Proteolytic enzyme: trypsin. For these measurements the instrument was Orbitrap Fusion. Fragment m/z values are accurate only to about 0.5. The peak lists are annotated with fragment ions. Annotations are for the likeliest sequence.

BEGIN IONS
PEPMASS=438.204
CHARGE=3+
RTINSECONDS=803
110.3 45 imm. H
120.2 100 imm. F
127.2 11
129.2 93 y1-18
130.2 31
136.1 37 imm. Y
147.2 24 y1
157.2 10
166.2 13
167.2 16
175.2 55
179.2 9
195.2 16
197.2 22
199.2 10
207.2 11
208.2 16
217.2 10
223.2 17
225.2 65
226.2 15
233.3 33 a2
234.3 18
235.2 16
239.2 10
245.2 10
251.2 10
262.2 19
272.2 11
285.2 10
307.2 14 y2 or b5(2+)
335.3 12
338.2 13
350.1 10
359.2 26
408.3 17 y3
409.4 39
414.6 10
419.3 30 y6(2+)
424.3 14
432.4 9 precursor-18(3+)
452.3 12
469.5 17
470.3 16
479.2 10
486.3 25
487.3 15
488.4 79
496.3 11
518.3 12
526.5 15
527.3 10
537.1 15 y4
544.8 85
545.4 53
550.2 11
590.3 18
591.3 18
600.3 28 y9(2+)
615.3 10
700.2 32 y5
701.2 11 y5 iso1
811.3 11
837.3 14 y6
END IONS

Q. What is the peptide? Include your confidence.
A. LFNTHYETC(cam)K (confidence 0.99)

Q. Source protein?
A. LD15904p (pzg, Q9VP57, Drosophila melanogaster), residues 253 to 262.

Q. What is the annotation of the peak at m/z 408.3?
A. Peak at m/z 408.3, assigned y3: the last 3 residues (TCK), charge 1+.

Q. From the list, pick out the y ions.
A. y1, y3, y4, y5, y6 and y9.